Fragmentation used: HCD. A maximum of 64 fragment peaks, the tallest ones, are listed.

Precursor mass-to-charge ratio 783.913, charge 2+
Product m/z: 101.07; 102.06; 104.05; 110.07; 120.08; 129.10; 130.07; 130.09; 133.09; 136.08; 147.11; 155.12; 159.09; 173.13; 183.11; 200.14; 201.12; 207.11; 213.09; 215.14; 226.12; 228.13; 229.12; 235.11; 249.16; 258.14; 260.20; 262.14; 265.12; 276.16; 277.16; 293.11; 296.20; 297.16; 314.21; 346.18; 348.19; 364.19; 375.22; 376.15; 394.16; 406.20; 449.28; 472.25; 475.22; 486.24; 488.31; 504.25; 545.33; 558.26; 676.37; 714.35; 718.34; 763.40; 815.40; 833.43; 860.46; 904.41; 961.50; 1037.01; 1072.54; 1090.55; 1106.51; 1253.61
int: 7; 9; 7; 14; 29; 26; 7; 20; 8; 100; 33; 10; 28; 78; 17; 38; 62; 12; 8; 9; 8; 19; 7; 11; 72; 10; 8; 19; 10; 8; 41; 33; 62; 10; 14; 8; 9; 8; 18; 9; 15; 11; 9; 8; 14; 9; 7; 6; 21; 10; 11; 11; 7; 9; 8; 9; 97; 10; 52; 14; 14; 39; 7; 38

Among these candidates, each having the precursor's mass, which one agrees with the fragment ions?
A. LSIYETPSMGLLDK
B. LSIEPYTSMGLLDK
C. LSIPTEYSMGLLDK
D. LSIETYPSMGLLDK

Choice A (LSIYETPSMGLLDK). The counts of b and y ions that match are 13 for A, 10 for B, 10 for C and 11 for D.

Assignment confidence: 99%
Peaks accounted for: {"102.06": "imm(E)", "104.05": "imm(M)", "129.10": "y1-H2O", "130.09": "y1-NH3", "136.08": "imm(Y)", "147.11": "y1", "173.13": "a2", "183.11": "b2-H2O", "201.12": "b2", "229.12": "internal LD", "249.16": "internal IY-CO", "262.14": "y2", "265.12": "internal YE-CO", "277.16": "internal IY", "293.11": "internal YE", "296.20": "b3-H2O", "314.21": "b3", "346.18": "internal SIY-H2O", "364.19": "internal SIY", "375.22": "y3", "376.15": "internal YET-H2O", "394.16": "internal YET", "406.20": "internal IYE", "472.25": "y9-H2O^2", "486.24": "internal PSMGL", "488.31": "y4", "545.33": "y5", "676.37": "y6", "763.40": "y7", "860.46": "y8", "961.50": "y9", "1072.54": "y10-H2O", "1090.55": "y10", "1253.61": "y11"}